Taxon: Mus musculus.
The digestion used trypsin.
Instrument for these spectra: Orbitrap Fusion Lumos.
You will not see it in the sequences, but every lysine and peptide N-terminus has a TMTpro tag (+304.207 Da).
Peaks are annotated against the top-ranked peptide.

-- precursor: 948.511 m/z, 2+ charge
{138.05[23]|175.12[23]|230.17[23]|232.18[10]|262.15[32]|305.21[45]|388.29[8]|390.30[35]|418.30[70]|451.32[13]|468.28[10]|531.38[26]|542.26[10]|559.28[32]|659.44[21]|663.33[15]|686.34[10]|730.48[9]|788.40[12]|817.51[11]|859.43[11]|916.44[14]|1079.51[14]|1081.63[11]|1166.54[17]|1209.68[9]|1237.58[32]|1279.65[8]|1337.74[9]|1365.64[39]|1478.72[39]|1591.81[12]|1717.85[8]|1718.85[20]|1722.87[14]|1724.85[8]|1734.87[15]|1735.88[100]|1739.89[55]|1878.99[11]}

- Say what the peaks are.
  418.30 = b1+ | 305.21 = cleaved tag | 1365.64 = y12+ | 1478.72 = y13+ | 390.30 = a1+ | 1237.58 = y11+ | 559.28 = y5+ | 262.15 = y2+ | 531.38 = b2+ | 175.12 = y1+ | 659.44 = b3+ | 1166.54 = y10+ | 1079.51 = y9+ | 916.44 = y8+ | 1081.63 = b7+ | 817.51 = b5+ | 542.26 = y5-NH3+ | 730.48 = b4+ | 1337.74 = b9+ | 1209.68 = b8+

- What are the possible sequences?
  LIQASYTQQPAESR [firm, 99%]

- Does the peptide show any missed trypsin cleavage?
  None were missed.

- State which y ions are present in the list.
  y1, y2, y5, y8, y9, y10, y11, y12 and y13.

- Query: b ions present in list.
  b1, b2, b3, b4, b5, b7, b8 and b9.

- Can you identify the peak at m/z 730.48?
  For m/z 730.48, the assignment is b4+: the first 4 residues (LIQA), charge 1+.